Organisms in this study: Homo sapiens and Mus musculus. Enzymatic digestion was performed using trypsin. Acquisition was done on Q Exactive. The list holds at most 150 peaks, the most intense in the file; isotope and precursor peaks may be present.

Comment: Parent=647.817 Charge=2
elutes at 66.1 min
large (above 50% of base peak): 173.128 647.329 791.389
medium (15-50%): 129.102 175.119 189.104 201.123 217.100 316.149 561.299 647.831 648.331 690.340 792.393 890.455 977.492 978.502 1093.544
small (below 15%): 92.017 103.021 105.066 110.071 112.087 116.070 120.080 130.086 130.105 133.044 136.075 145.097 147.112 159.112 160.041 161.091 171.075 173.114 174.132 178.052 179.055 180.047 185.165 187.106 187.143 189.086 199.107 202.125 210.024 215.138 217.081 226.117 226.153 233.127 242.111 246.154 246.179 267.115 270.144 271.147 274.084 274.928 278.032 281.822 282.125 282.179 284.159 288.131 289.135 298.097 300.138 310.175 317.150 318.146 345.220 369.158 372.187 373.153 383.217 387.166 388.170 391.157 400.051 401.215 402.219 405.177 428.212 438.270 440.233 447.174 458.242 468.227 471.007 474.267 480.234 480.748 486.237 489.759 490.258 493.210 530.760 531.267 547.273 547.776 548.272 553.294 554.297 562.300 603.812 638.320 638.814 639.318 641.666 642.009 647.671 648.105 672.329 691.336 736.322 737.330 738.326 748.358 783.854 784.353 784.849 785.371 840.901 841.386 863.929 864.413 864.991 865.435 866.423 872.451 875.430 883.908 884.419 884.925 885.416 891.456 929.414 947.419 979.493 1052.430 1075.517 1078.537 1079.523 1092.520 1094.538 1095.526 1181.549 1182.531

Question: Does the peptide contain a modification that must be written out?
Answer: Modifications to report: none.

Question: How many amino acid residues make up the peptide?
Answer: It contains 12 residues.

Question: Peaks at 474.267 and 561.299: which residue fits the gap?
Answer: The observed gap, 87.032, agrees with the residue mass of serine (S), 87.032.

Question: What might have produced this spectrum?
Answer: LCTSVTESEVAR 0.99

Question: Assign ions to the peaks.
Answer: {"791.39": "y7", "173.13": "int VT-CO", "977.49": "y9", "792.39": "y7 iso1", "217.10": "b2", "890.46": "y8", "201.12": "int VT", "561.30": "y5", "690.34": "y6", "316.15": "int SEV", "978.50": "y9 iso1", "189.10": "a2", "175.12": "y1", "1181.55": "y11", "387.17": "b4-H2O", "174.13": "int VT-CO iso1", "1078.54": "y10", "189.09": "int TS", "891.46": "y8 iso1", "345.22": "y3", "318.15": "b3", "171.08": "int TS-H2O", "202.13": "int VT iso1", "638.81": "prec-H2O++", "317.15": "int SEV iso1", "161.09": "int TS-CO", "530.76": "y10-H2O++", "246.15": "y2", "691.34": "y6 iso1", "474.27": "y4", "562.30": "y5 iso1", "486.24": "b5-H2O", "388.17": "b4-H2O iso1", "531.27": "y10-H2O++ iso1", "672.33": "y6-H2O", "405.18": "b4", "159.11": "int SV-CO", "639.32": "prec-H2O++ iso1", "112.09": "immonium R-NH3", "187.11": "int SV", "872.45": "y8-H2O", "447.17": "int TESE", "217.08": "int ES", "300.14": "b3-H2O"}

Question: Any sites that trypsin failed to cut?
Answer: No, none.